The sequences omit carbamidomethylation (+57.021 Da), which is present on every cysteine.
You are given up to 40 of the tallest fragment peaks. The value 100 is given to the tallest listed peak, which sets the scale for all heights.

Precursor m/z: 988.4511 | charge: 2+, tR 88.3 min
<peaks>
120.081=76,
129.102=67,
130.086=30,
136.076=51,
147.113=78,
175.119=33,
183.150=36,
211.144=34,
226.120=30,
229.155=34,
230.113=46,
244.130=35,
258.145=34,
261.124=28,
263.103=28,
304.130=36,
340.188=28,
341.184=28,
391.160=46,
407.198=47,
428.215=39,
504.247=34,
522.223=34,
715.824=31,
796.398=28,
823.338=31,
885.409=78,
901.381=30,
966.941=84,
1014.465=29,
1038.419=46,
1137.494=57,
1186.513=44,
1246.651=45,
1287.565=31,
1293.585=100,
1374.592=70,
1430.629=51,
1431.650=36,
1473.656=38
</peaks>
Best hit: (+43.01)-YPIEHGVVTNWDDMEK
Conf.: 0.80
Next best: something else 0.20
Peak identities: 1293.585: y11 | 885.409: y15²⁺ | 147.113: y1 | 129.102: y1-H2O | 1137.494: y9 | 136.076: immonium Y | 1430.629: y12 | 407.198: y3 | 1038.419: y8 | 304.130: b2 | 258.145: y2-H2O | 522.223: y4 | 823.338: y6 | 715.824: y12²⁺ | 130.086: y1-NH3 | 340.188: internal PIE

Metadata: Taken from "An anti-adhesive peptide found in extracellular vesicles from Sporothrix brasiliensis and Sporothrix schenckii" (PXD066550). Biological source: Sporothrix sp. The protease here was trypsin. Spectra were recorded on Orbitrap Exploris 480 using HCD fragmentation.